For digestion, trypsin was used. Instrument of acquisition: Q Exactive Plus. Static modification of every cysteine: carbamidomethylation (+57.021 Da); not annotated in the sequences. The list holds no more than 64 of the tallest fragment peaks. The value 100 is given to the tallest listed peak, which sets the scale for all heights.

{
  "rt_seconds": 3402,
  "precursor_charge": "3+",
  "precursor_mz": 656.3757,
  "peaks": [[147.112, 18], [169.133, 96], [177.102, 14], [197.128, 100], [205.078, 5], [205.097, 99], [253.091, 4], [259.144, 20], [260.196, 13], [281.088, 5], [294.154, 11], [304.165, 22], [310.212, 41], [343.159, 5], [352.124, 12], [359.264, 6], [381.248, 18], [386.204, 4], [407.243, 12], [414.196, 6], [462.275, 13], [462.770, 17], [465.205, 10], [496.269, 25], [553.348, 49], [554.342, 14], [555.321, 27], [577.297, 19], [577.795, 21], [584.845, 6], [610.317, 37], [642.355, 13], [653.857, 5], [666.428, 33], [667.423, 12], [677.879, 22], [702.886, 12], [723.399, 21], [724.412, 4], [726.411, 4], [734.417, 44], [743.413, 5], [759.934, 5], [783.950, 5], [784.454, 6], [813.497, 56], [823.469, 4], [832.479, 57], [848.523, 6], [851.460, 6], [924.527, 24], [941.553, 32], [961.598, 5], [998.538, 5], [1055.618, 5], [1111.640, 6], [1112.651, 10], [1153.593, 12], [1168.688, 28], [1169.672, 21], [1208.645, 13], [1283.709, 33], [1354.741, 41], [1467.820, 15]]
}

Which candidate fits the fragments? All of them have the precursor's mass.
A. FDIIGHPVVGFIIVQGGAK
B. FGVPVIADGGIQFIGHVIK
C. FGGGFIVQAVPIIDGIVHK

The answer is FGVPVIADGGIQFIGHVIK, option B. Compare the matched b and y ions: 1 for A, 19 for B and 3 for C.

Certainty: 0.99
Labelled peaks: y1 147.112, int(VP-CO) 169.133, a2 177.102, int(VP) 197.128, b2 205.097, y2 260.196, int(GHV) 294.154, b3 304.165, int(PVI) 310.212, int(DGGI) 343.159, y3 359.264, int(PVIA) 381.248, y8-NH3++ 462.770, y5 553.348, y16+++ 555.321, y11++ 584.845, y12++ 642.355, y6 666.428, y13++ 677.879, y14++ 734.417, y15++ 783.950, y15++ isotope 784.454, y7 813.497, y16-H2O++ 823.469, y16++ 832.479, y8-NH3 924.527, y8 941.553, y11 1168.688, y12 1283.709, y13 1354.741, y14 1467.820